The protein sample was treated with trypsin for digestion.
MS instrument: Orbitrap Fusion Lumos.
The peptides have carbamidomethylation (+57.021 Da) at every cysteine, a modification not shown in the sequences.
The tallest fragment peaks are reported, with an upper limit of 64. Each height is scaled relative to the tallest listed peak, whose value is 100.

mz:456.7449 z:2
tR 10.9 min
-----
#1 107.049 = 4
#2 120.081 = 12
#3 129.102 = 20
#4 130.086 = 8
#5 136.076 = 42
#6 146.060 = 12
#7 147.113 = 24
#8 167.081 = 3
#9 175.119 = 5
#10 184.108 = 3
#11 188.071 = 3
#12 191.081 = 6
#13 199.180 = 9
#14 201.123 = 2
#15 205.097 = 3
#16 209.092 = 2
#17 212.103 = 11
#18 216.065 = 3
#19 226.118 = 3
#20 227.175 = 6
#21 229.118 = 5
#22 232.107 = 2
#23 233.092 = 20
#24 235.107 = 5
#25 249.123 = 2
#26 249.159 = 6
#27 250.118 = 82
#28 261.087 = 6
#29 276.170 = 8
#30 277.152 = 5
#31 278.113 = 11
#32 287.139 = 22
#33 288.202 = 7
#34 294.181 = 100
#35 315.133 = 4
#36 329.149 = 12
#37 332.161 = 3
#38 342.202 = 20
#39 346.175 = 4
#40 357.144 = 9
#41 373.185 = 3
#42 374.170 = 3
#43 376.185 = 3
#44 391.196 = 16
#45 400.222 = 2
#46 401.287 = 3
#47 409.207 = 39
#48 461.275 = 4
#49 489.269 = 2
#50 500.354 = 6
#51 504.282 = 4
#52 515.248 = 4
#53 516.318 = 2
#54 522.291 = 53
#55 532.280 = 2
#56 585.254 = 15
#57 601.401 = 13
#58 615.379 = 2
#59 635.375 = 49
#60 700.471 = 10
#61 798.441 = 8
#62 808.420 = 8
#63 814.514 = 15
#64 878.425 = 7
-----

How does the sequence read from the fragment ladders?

The precursor, m/z 456.7449 with charge state 2+, has neutral mass 911.475 Da.

y-ion ladder, read starting at the C-terminus, from H2O plus a proton (19.018):
y1 147.113: +128.095 = K
y2 294.181: +147.068 = F
y3 409.207: +115.026 = D
y4 522.291: +113.084 = L/I
y5 635.375: +113.084 = L/I
y6 798.441: +163.066 = Y
Taking the last y ion from MH+ leaves 114.04 = N

b series, read from the N-terminus, starting from a proton (1.007):
b2 278.113: +277.106 = tentatively N + Y, order unknown
b3 391.196: +113.083 = L/I
b4 504.282: +113.086 = L/I
Step from the last b ion to MH+ less water: 390.19 = a stretch of undetermined residues

Peptide: NYLIDFK | calculated mass: 911.475 Da. The mass differences alone cannot distinguish L from I.

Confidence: 0.99
Identified fragments:
ion	m/z
imm F	120.081
y1-H2O+	129.102
y1-NH3+	130.086
imm Y	136.076
y1+	147.113
int LI-CO	199.180
int ID-CO	201.123
int LI	227.175
int ID	229.118
a2+	250.118
b2-NH3+	261.087
y2-H2O+	276.170
y2-NH3+	277.152
b2+	278.113
y2+	294.181
int LID	342.202
b3-H2O+	373.185
b3-NH3+	374.170
int IDF	376.185
b3+	391.196
y3+	409.207
int LIDF	489.269
b4+	504.282
y4+	522.291
y5+	635.375
y6+	798.441